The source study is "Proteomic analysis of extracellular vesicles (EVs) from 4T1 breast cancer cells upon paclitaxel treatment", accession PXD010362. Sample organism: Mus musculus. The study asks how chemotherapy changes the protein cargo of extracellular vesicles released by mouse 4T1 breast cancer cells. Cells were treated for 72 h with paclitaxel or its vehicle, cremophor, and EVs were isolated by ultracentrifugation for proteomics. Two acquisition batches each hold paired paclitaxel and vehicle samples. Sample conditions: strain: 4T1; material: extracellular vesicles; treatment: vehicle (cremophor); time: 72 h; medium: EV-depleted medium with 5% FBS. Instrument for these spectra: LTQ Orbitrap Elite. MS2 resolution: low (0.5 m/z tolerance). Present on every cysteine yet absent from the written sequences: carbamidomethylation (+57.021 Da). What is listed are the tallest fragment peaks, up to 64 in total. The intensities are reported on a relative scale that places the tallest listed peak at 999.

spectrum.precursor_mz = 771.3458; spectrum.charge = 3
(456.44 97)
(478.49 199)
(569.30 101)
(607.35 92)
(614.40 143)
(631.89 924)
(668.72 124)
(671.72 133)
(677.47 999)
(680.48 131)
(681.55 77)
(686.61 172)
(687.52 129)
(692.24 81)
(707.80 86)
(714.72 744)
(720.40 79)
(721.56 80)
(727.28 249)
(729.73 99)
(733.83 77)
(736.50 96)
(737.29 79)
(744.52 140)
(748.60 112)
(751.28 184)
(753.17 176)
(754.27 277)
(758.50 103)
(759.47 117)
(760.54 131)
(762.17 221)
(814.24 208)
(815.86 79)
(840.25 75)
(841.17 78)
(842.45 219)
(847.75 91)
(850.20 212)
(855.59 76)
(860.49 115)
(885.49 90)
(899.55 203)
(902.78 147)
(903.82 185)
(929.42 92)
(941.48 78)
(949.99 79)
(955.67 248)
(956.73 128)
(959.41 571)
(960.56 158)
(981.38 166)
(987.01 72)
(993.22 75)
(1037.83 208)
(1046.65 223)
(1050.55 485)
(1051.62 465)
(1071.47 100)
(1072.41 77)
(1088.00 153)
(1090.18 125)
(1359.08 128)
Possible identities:
- SGDAAIVDMVPGKPMCVESFSD, 99%
Calculated monoisotopic mass: 2311.0171 Da; Intensity explained: 29%; Bonds covered: 9 of 21; Protein: Elongation factor 1-alpha 1 (Eef1a1, P10126); Observed mass: 2311.016 Da; Stretches of unproven order: S1-I6, D8-M9, P11-K13, P14-C16, V17-E18, S19-F20
What each peak is:
614.40 b7
677.47 y12++
815.86 b16++
842.45 b9-H2O
850.20 y15++
860.49 b9
899.55 y16++
929.42 b18++
941.48 b10-H2O
959.41 b10
960.56 b10 isotope
1046.65 b20++
1071.47 y9
1072.41 y9 isotope
1090.18 b21++